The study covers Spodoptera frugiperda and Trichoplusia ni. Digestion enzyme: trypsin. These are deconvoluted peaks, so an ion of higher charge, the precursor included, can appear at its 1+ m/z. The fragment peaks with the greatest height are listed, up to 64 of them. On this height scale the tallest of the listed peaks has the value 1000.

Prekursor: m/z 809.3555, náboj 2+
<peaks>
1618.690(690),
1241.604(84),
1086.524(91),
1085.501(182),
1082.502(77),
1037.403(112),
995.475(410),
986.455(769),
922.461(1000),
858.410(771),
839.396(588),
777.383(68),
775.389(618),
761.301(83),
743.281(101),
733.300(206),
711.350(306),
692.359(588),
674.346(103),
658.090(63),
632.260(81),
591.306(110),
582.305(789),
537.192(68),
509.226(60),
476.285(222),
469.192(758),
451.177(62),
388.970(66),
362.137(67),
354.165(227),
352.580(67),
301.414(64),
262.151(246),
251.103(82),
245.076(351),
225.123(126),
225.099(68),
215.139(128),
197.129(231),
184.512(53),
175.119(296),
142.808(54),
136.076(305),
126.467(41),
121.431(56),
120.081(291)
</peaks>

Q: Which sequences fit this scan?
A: (-17.03)-QLEDYFM(+15.99)TDTISR
Estimated confidence: 0.99
Close rivals: none in contention

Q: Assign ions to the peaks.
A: 922.461: y8-CH4SO; 986.455: y8; 469.192: b4; 839.396: y7; 692.359: y6; 245.076: internal ED; 136.076: imm. Y; 175.119: y1; 120.081: imm. F; 262.151: y2; 197.129: a2; 354.165: b3; 476.285: y4; 215.139: internal TI; 225.123: b2; 591.306: y5; 674.346: y6-H2O; 761.301: b6-H2O; 632.260: b5; 451.177: b4-H2O